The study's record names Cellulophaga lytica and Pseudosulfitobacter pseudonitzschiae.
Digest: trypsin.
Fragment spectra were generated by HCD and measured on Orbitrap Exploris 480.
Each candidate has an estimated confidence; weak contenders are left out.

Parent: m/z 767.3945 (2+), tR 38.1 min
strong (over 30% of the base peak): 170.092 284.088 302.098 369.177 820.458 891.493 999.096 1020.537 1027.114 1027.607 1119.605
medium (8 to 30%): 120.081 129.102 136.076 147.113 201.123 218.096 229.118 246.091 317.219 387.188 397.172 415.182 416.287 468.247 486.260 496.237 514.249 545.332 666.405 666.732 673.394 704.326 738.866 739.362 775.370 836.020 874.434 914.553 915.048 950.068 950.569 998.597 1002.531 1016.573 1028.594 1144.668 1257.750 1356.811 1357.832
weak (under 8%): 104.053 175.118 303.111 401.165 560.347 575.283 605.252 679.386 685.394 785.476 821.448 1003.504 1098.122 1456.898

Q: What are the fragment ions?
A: immonium F at 120.081, y(1)-H2O at 129.102, y(1) at 147.113, DI-CO internal at 201.123, DI internal at 229.118, b(3)-H2O at 284.088, b(3) at 302.098, y(3) at 317.219, a(4) at 387.188, b(4)-H2O at 397.172, b(4) at 415.182, y(4) at 416.287, a(5) at 486.260, b(5)-H2O at 496.237, b(5) at 514.249, y(5) at 545.332, y(6) at 673.394, y(7) at 820.458, y(8) at 891.493, y(9)-H2O at 1002.531, y(9)-NH3 at 1003.504, y(9) at 1020.537, y(10) at 1119.605

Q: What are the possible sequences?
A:
* EGDIVEAFQEVAVK 99%
Further peaks fit a co-eluting peptide: NMGPAGTTLVVIKEDVLGKVTR [z=3] - y(1) at 175.118, b(2) at 246.091, b(3) at 303.111, y(9) at 1016.573, y(10) at 1144.668, y(11) at 1257.750